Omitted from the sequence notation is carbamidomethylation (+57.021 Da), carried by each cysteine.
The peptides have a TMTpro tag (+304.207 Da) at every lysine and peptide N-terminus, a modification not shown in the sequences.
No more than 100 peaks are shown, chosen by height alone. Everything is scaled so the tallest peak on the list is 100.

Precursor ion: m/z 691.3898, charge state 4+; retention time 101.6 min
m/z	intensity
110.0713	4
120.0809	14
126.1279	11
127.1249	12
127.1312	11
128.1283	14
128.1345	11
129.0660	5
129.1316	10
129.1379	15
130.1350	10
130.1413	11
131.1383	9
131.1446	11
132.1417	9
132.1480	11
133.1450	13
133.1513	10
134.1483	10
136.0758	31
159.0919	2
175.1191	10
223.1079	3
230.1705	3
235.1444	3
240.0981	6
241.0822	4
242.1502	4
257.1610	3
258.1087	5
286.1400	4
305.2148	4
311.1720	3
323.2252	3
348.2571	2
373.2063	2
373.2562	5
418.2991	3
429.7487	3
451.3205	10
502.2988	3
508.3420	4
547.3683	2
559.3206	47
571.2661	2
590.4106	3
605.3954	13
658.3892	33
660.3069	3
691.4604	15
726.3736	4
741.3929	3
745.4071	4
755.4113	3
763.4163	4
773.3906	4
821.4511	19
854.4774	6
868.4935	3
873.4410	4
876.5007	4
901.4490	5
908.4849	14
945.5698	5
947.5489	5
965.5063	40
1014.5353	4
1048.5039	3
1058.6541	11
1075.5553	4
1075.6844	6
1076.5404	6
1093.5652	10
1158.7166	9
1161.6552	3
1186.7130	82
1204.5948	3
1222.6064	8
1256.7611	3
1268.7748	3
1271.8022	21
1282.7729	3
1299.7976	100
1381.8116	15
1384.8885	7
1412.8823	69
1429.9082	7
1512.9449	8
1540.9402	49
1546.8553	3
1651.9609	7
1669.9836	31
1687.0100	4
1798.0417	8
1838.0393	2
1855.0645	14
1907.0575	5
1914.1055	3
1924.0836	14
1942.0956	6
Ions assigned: y1 (175.1191) | y3 (373.2562) | y4 (502.2988) | y5 (559.3206) | y6 (658.3892) | y7 (821.4511) | y8 (908.4849) | y9 (965.5063) | y10 (1093.5652) | y11 (1222.6064) | b1 (418.2991) | b5 (945.5698) | b6 (1058.6541) | b7 (1186.7130) | b8 (1299.7976) | b9 (1412.8823) | b10 (1540.9402) | b11 (1669.9836) | b12 (1798.0417) | b13 (1855.0645) | b14 (1942.0956) | y2-17 (257.1610) | y10-18 (1075.5553) | y10-17 (1076.5404) | y11-18 (1204.5948) | b8-17 (1282.7729) | b11-18 (1651.9609) | b13-17 (1838.0393) | b14-18 (1924.0836) | a7 (1158.7166) | a8 (1271.8022) | a9 (1384.8885) | a10 (1512.9449) | a14 (1914.1055) | internal QE-18 (240.0981) | internal LQ (242.1502) | internal QE (258.1087) | internal VGE (286.1400) | imm Y (136.0758) | cleaved tag (305.2148) | tag reporter (126.1279) | tag reporter (127.1249) | tag reporter (127.1312) | tag reporter (128.1283) | tag reporter (128.1345) | tag reporter (129.1316) | tag reporter (129.1379) | tag reporter (130.1350) | tag reporter (130.1413) | tag reporter (131.1383) | tag reporter (131.1446) | tag reporter (132.1417) | tag reporter (132.1480) | tag reporter (133.1450) | tag reporter (133.1513) | tag reporter (134.1483)
First choice: LLREELQLLQEQGSYVGEVVR, probability 0.99
Modified residues: only the fixed ones
Molecular formula: C116[13C]7H205N31[15N]2O38
Mass error: +0.1 ppm
Cleavages seen: 16 of 20
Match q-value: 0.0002
Protein: 26S proteasome regulatory subunit 8 (Psmc5, P62198)
Residues: 58-78
Observed mass: 2761.530 Da

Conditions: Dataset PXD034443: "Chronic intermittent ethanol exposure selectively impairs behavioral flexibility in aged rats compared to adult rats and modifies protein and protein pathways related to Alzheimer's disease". The sample originates from Rattus norvegicus. Experimental condition: material: hippocampus; time: young adult (8 weeks old at start); tmt mix: ethanol gavage and water gavage rats; fraction: 2. Protease for the digest: trypsin. Note that the instrument was Q Exactive HF.